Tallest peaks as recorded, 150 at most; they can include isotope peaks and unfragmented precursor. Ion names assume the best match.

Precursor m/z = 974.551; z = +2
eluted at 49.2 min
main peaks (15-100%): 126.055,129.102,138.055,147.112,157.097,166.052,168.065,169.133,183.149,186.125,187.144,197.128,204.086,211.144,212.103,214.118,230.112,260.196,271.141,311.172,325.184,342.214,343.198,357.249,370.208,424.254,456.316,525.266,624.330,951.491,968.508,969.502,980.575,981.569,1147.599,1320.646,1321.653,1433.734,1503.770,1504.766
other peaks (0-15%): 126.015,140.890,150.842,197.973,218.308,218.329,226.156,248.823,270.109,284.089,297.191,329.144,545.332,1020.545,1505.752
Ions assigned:
147.11 → y1
260.20 → y2
357.25 → y3
456.32 → y4
980.58 → y9
157.10 → b2
271.14 → b3
370.21 → b4
968.51 → b9
951.49 → b9-NH3
1147.60 → b11-NH3
129.10 → a2
342.21 → a4
311.17 → internal PVN
329.14 → internal NVD
424.25 → internal IPVN
525.27 → internal PVNVD
624.33 → internal PVNVDV
Proposed peptide: GVNVENNKIPVNVDVPIK, very likely
PTMs: none
Elemental formula: C86H146N24O27
Calculated mass: 1947.0789 Da
Matched intensity: 43%
Protein match: Uncharacterized protein (AFUA_4G09310, Q4WPH8)
Residues the ladder does not order: G1-V2, E5-I9, P10-D14

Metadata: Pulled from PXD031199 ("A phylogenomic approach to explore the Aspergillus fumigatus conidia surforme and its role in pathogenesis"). Sample details: material: conidial surface peptides (trypsin shaving); medium: potato dextrose agar. Digest: trypsin. Instrument: Q Exactive HF.